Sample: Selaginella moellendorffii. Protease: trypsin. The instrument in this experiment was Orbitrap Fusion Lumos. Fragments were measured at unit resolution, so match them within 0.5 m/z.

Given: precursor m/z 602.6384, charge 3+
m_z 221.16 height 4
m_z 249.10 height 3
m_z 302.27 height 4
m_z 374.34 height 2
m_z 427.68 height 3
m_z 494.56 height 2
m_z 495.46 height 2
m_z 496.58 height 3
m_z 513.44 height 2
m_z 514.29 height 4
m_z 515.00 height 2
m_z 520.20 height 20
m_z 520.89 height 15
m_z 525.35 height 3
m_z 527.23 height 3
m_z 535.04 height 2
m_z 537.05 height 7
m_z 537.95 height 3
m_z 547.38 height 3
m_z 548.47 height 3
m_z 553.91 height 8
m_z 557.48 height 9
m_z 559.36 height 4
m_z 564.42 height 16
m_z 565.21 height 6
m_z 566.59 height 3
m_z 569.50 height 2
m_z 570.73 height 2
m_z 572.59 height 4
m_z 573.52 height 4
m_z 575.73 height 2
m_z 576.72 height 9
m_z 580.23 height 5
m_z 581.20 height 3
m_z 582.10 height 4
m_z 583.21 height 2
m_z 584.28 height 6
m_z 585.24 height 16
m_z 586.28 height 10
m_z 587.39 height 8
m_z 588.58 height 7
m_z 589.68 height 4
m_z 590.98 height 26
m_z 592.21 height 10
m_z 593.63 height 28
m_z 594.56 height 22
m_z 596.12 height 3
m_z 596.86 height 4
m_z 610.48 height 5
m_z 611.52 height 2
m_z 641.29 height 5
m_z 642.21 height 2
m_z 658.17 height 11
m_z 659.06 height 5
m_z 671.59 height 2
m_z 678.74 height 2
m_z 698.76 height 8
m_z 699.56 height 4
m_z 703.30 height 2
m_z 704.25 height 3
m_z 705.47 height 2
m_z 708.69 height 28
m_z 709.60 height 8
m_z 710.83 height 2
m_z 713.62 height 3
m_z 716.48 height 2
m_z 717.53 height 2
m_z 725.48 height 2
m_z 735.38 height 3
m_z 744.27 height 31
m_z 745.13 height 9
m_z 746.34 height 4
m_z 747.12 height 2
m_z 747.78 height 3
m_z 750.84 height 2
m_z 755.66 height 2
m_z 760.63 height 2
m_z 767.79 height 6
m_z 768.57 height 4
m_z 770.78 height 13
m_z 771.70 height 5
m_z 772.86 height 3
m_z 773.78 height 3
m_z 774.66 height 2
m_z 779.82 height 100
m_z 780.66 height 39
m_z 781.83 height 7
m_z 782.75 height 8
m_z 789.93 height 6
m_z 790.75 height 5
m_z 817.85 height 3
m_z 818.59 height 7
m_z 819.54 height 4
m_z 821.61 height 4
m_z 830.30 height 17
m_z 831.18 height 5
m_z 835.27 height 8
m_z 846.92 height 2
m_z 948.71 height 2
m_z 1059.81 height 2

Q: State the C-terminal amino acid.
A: Lysine (K)

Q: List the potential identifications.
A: FTAATLEHGMHPPTAPK - 99%

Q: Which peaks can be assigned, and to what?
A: 513.44 [y5], 610.48 [y6], 658.17 [y12 2+], 708.69 [y13 2+], 744.27 [y14 2+], 779.82 [y15 2+], 520.20 [y15 3+], 249.10 [b2], 221.16 [a2], 830.30 [y16 2+ or b16 2+], 611.52 [y6 isotope]

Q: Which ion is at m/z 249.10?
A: m/z 249.10 is identified as b2, representing the first 2 residues (FT), charge 1+.